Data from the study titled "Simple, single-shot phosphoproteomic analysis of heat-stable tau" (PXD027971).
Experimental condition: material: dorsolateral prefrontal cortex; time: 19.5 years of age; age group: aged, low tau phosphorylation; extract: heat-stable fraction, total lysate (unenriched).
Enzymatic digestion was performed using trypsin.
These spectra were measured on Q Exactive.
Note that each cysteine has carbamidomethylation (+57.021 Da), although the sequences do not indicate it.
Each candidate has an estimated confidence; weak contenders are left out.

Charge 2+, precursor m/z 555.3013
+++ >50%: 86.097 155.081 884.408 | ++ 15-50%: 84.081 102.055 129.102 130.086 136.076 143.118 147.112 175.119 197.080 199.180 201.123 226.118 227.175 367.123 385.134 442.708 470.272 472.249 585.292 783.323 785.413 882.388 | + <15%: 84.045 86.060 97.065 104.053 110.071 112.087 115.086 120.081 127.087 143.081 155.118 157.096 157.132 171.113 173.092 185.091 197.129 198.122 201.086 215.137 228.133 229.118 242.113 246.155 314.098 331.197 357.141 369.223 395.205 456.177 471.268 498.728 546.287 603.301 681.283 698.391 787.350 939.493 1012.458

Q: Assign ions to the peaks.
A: 175.12 -> y1 +R | 369.22 -> y3 +PP | 470.27 -> y4 +T | 585.29 -> y5 +D | 698.39 -> y6 +I | 785.41 -> y7 +S | 939.49 -> y9 +GP | 171.11 -> b2 +GL | 228.13 -> b3 +G | 143.12 -> a2 | 546.29 -> precursor-H2O++ | 242.11 -> internal-GPS | 86.10 -> imm. L/I | 112.09 -> imm. R-NH3

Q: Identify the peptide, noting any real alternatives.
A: GLGPSIDTPPR (confident, 99%)

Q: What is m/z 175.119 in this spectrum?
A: The ion observed at m/z 175.119 is y1. It represents the last residue (R), charge 1+.

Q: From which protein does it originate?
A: SLIT-ROBO Rho GTPase activating protein 3 (SRGAP3, F7HDV0, Macaca mulatta), residues 883 to 893; number of other genes with the same peptide: 2.